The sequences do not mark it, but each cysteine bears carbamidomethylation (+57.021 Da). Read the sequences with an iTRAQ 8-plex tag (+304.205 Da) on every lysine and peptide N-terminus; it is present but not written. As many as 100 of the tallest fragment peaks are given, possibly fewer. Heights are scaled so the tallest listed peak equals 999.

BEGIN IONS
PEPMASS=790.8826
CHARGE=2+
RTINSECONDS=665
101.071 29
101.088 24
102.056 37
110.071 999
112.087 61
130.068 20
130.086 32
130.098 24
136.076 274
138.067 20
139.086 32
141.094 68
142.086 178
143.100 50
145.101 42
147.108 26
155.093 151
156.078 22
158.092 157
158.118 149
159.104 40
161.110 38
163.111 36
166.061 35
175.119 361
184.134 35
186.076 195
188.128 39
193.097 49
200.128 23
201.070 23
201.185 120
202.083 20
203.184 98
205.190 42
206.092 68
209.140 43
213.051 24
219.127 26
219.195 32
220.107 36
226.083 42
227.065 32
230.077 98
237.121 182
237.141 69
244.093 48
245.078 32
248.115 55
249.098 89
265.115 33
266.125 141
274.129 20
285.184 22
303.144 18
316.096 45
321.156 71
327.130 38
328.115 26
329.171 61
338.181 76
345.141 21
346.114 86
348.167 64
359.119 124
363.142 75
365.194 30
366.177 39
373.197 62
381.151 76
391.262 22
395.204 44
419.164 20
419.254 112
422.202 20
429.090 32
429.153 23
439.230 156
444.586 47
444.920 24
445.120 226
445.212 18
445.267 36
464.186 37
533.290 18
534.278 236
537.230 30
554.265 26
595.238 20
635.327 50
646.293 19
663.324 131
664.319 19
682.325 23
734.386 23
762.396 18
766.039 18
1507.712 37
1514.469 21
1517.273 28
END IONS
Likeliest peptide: NDEVHQDTYR, probability 99%
Modifications: only the fixed ones
Elemental formula: C59[13C]7H101N20[15N]O24
Calculated mass: 1579.7534 Da
Error: -1.7 ppm
Measured neutral mass: 1579.751 Da
Fragment ions:
110.07 → immonium H
175.12 → y1
136.08 → immonium Y
534.28 → b2
158.09 → y1-NH3
439.23 → y3
663.32 → b3
419.25 → b1
338.18 → y2
381.15 → internal HQD
321.16 → y2-NH3
348.17 → internal EVH-H2O
112.09 → immonium R-NH3
635.33 → a3
366.18 → internal EVH
327.13 → internal QDT-H2O
102.06 → immonium E
537.23 → y4-NH3
365.19 → internal VHQ
101.07 → immonium Q
554.27 → y4
682.33 → y5
391.26 → a1
345.14 → internal QDT
422.20 → y3-NH3
646.29 → b3-NH3
664.32 → y5-H2O
762.40 → b4

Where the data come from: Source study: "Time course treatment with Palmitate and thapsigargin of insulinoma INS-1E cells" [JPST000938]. Species of origin: Rattus rattus. Experimental condition: material: INS-1E insulinoma cells; strain: INS-1E. Proteins were cut into peptides with trypsin. Spectra from LTQ Orbitrap Velos, fragmentation method HCD.